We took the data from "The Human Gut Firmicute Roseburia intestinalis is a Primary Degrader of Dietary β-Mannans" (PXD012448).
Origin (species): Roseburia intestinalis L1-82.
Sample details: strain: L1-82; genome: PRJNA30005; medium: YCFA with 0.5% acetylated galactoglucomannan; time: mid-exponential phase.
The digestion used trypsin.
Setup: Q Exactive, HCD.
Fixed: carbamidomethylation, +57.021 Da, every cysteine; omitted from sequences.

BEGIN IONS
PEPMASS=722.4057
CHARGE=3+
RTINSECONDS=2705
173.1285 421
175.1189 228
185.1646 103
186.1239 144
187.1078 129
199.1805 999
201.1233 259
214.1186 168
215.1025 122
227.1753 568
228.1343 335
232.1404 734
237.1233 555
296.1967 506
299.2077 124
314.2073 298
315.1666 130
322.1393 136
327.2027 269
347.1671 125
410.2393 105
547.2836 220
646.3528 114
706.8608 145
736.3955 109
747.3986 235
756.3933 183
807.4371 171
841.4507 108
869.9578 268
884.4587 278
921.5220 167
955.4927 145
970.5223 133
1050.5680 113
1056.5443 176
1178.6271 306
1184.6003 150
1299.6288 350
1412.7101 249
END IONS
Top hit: LLSIGGIVIDQTAHTVTVDGR, confident, 99%
Formula: C94H161N27O31; Monoisotopic mass: 2164.1852 Da; Error: +4.7 ppm; Share of listed intensity explained: 77%; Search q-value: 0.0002; Neutral mass: 2164.195 Da; Residues whose order the peaks leave open: G6-I7, T17-V18
Peak identities:
y1 175.1189
y2 232.1404
y3 347.1671
y5 547.2836
y6 646.3528
y7 747.3986
y8 884.4587
y9 955.4927
y10 1056.5443
y11 1184.6003
y12 1299.6288
y13 1412.7101
y13++ 706.8608
y14++ 756.3933
y16++ 841.4507
y17++ 869.9578
b2 227.1753
b3 314.2073
y6-NH3++ 315.1666
b3-H2O 296.1967
a2 199.1805
int LS-CO 173.1285
int VD-CO 187.1078
int LS 201.1233
int VD 215.1025
int IGG 228.1343
int GGIV 327.2027